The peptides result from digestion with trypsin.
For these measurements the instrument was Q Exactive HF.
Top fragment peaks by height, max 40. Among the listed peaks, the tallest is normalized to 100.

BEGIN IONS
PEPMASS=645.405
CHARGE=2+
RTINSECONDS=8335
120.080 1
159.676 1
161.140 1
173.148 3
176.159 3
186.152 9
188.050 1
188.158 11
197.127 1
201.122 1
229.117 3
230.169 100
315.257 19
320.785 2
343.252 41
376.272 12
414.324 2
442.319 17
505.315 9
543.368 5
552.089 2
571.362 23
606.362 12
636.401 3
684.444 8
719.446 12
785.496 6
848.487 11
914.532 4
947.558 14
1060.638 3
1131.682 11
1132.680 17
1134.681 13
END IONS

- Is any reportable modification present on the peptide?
  Yes. The peptide carries the following: a TMT 6/10/11-plex tag on the N-terminus and a TMT 6/10/11-plex tag on K7.

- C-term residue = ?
  Lysine, K.

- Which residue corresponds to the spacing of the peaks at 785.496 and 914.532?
  The residue mass of glutamate (E) is 129.043, which matches the gap of 129.036.

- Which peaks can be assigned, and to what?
  376.272 y1, 505.315 y2, 606.362 y3, 719.446 y4, 848.487 y5, 947.558 y6, 343.252 b1, 442.319 b2, 571.362 b3, 684.444 b4, 785.496 b5, 914.532 b6, 315.257 a1, 414.324 a2, 543.368 a3, 636.401 precursor-18^2+, 201.122 VE-28 internal, 229.117 VE internal, 230.169 cleaved tag

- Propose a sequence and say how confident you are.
  [+229.1629]-LVELTEK[+229.1629] [almost certain, 99%]

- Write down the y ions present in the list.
  y1, y2, y3, y4, y5 and y6.

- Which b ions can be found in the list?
  b1, b2, b3, b4, b5 and b6.

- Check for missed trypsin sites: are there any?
  The peptide contains none.

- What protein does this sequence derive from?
  Leucine-rich PPR motif-containing protein, mitochondrial (Lrpprc, Q6PB66, Mus musculus), residues 941 to 947; the same sequence is also encoded elsewhere (other genes: 1).